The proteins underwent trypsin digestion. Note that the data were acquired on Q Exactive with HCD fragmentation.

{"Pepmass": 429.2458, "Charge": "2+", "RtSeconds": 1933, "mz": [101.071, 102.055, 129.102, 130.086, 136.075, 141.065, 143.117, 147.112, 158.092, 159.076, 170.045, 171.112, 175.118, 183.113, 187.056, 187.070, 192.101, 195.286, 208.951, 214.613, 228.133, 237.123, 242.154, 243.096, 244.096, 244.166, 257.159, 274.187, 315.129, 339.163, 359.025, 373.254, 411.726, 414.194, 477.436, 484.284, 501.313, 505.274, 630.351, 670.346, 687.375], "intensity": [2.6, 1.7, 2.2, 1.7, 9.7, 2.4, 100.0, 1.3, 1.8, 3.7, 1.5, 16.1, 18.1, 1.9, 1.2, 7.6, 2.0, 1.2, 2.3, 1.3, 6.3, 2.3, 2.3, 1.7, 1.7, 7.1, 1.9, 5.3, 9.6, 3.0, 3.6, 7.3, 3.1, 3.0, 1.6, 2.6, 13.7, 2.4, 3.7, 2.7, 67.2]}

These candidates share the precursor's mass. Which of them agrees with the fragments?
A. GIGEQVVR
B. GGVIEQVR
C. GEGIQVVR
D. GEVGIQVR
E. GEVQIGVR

Best fit: A

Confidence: near certain
What each peak is: 101.071 Q immonium | 102.055 E immonium | 143.117 a2 | 158.092 y1-17 | 159.076 int. GE-28 | 171.112 b2 | 175.118 y1 | 187.070 int. GE | 228.133 b3 | 257.159 y2-17 | 274.187 y2 | 315.129 int. GEQ | 339.163 b4-18 | 373.254 y3 | 414.194 int. GEQV | 484.284 y4-17 | 501.313 y4 | 630.351 y5 | 670.346 y6-17 | 687.375 y6